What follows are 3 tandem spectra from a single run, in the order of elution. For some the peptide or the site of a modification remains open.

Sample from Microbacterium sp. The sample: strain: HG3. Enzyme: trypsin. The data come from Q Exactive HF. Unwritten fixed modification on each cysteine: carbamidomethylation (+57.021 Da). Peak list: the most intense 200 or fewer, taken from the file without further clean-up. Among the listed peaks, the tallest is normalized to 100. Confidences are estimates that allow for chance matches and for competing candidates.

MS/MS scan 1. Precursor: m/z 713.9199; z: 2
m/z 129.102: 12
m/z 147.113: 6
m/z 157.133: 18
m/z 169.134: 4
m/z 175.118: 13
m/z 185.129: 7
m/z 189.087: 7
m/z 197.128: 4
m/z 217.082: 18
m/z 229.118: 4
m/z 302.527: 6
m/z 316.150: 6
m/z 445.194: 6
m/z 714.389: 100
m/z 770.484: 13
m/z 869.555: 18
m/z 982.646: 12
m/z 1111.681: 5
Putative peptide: SEVEIVGLRPTVK
Chance of being right: 0.99
PTMs: none | Backbone bonds with an ion: 6 of 12 | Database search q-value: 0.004 | Cleavage: one end was not made by the enzyme
Ions assigned: 147.113 (y1) | 770.484 (y7) | 869.555 (y8) | 982.646 (y9) | 1111.681 (y10) | 217.082 (b2) | 316.150 (b3) | 445.194 (b4) | 129.102 (y1-H2O) | 189.087 (a2) | 229.118 (int(EV))

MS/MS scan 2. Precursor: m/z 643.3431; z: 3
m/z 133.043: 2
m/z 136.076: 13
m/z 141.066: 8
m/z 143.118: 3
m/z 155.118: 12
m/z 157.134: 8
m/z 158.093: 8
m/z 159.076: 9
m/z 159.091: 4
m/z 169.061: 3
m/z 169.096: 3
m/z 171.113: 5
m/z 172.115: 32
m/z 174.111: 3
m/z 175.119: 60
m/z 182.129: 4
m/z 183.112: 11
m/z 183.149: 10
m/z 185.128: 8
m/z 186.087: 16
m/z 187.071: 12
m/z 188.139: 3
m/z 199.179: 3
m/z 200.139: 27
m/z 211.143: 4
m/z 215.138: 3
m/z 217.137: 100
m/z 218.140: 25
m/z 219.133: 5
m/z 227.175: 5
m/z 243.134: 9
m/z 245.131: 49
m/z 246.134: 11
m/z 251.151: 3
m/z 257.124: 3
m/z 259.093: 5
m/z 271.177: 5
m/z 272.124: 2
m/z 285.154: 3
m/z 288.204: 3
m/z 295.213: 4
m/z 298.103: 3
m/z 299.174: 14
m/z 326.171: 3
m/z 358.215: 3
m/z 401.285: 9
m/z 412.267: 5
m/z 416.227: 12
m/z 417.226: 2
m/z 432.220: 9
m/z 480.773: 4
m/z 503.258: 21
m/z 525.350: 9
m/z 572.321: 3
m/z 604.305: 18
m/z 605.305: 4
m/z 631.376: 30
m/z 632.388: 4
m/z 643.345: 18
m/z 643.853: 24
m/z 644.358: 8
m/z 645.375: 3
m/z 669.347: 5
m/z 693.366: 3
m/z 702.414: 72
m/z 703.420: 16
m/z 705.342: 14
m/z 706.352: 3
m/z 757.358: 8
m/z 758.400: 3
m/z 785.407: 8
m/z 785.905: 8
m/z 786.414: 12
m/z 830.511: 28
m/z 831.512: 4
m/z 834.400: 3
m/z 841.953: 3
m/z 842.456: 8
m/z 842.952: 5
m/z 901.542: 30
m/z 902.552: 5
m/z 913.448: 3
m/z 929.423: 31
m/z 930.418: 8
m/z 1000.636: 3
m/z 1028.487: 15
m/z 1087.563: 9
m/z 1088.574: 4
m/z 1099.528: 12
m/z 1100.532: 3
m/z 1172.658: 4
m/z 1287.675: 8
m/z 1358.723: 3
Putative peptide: MLLGQVNAAVGATERPGSR via the M+1 peak
Chance of being right: 0.60
Ions assigned: 175.119 (y1) | 416.227 (y4) | 572.321 (y5) | 785.407 (y16++) | 841.953 (y17++) | 245.131 (b2) | 358.215 (b3) | 158.093 (y1-NH3) | 913.448 (y9-NH3) | 217.137 (a2) | 257.124 (int(NAA)) | 285.154 (int(GQV)) | 218.140 (a2 isotope) | 246.134 (b2 isotope) | 417.226 (y4 isotope) | 785.905 (y16++ isotope) | 786.414 (y16++ 2nd isotope) | 842.456 (y17++ isotope) | 842.952 (y17++ 2nd isotope)

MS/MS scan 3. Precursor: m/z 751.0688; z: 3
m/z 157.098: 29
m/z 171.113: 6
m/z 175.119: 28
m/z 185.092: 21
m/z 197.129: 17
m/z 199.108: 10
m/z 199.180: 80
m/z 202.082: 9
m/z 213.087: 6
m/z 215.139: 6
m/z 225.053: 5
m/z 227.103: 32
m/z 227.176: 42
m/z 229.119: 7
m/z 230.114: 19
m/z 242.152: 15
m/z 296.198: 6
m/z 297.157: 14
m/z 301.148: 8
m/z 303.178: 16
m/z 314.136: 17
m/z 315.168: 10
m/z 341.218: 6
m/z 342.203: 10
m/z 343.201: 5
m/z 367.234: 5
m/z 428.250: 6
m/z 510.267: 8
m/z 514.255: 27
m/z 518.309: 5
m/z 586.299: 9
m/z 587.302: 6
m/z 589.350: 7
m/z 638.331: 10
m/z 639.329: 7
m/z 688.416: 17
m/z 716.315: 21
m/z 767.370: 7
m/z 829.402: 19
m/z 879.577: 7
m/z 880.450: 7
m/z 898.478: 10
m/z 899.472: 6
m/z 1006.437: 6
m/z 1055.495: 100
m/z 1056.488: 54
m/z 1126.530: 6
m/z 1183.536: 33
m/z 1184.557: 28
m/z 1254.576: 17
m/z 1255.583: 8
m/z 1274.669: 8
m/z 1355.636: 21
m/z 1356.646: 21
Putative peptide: LINSLAGLITAGAPEISDMHAR via the M+1 peak
Chance of being right: 0.98
PTMs: none | Backbone bonds with an ion: 10 of 21 | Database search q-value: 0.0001
Ions assigned: 175.119 (y1) | 514.255 (y4) | 716.315 (y6) | 829.402 (y7) | 1055.495 (y9) | 1126.530 (y10) | 1355.636 (y13) | 227.176 (b2) | 341.218 (b3) | 428.250 (b4) | 199.180 (a2) | 171.113 (int(GL)) | 197.129 (int(IT-H2O)) | 199.108 (int(PE-CO)) | 202.082 (int(NS)) | 215.139 (int(IT)) | 227.103 (int(PE)) | 230.114 (int(TAG)) | 242.152 (int(LAG)) | 297.157 (int(AGAP)) | 301.148 (int(TAGA)) | 315.168 (int(INS)) | 1356.646 (y13 isotope)